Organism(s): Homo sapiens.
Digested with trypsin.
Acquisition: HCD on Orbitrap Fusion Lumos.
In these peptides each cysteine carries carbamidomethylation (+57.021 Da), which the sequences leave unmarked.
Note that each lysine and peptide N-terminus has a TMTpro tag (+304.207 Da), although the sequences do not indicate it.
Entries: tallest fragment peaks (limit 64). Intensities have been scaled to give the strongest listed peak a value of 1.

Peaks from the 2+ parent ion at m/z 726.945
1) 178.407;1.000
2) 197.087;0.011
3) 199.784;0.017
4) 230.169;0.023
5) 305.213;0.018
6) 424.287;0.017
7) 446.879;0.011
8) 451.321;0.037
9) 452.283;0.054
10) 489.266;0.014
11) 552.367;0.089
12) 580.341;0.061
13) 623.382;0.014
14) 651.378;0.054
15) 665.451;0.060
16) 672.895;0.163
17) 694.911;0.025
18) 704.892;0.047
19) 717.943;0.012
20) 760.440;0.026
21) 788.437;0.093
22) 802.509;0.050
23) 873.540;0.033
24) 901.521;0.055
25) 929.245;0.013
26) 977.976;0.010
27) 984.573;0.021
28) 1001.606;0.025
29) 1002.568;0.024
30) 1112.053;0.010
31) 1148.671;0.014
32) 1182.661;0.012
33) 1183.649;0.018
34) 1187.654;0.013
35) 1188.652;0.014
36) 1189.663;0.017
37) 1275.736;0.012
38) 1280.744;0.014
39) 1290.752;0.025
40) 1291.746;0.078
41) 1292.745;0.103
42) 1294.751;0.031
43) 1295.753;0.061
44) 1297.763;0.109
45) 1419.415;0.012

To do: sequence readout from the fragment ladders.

The precursor sits at m/z 726.945 with charge 2+, so the neutral mass is 1451.875 Da.

In the y series, reading runs from the C-terminus and begins at water plus a proton (19.018):
y1 451.321: +432.303 = K(+304.21)
y2 552.367: +101.046 = T
y3 665.451: +113.084 = L/I
y4 802.509: +137.058 = H
y5 873.540: +71.031 = A
y6 1001.606: +128.066 = Q
From the final y ion to the whole peptide (MH+): 451.28 = F with the terminal +304.21

b ladder (N-terminus first), start = proton (1.007):
b1 452.283: +451.276 = F with the terminal +304.21
b2 580.341: +128.058 = Q
b3 651.378: +71.037 = A
b4 788.437: +137.059 = H
b5 901.521: +113.084 = L/I
b6 1002.568: +101.047 = T
Mass difference, last b ion to MH+ minus H2O: 432.30 = K(+304.21)

Match = FQAHLTK, mass (calc.) = 1451.875 Da. The ladders do not distinguish L from I.

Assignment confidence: very strong
Fragment annotation: {"y1": 451.32, "y2": 552.37, "y3": 665.45, "y4": 802.51, "y5": 873.54, "y6": 1001.61, "b1": 452.28, "b2": 580.34, "b3": 651.38, "b4": 788.44, "b5": 901.52, "b6": 1002.57, "a1": 424.29, "a3": 623.38, "a4": 760.44, "precursor-H2O++": 717.94, "tag ion": 305.21}